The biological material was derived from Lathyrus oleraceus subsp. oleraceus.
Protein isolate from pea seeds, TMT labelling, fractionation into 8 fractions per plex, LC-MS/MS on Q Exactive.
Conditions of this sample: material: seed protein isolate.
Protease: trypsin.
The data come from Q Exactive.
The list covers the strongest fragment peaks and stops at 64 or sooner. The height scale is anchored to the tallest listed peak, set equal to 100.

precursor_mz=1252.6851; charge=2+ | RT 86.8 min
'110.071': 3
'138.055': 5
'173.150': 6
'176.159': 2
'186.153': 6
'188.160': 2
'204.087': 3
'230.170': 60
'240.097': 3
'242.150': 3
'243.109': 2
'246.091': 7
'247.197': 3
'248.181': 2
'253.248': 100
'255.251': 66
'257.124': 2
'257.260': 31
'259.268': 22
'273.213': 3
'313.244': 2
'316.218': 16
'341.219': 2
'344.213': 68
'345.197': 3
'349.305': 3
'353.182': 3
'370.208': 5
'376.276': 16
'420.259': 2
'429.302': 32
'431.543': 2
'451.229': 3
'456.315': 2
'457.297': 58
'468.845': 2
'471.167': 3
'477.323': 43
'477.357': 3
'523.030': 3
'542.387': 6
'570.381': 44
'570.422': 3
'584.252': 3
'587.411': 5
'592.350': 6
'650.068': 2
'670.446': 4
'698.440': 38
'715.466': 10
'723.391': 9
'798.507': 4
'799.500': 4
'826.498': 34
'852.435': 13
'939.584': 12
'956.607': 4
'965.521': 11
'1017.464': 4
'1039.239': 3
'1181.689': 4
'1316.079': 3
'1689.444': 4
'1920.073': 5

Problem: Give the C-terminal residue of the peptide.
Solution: K = lysine.

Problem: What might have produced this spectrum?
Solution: [+229.1629]-NILQQLQNMNIIEMDTK[+229.1629]
Certainty: firm, 99%

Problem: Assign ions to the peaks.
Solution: 230.170 whole tag; 242.150 LQ internal; 243.109 QN internal; 246.091 NM internal; 257.124 QQ internal; 316.218 a1+; 341.219 NII internal; 344.213 b1+; 370.208 LQQ internal; 376.276 y1+; 429.302 a2+; 457.297 b2+; 477.323 y2+; 542.387 a3+; 570.381 b3+; 592.350 y3+; 670.446 a4+; 698.440 b4+; 723.391 y4+; 798.507 a5+; 826.498 b5+; 852.435 y5+; 939.584 b6+; 965.521 y6+; 1181.689 b8+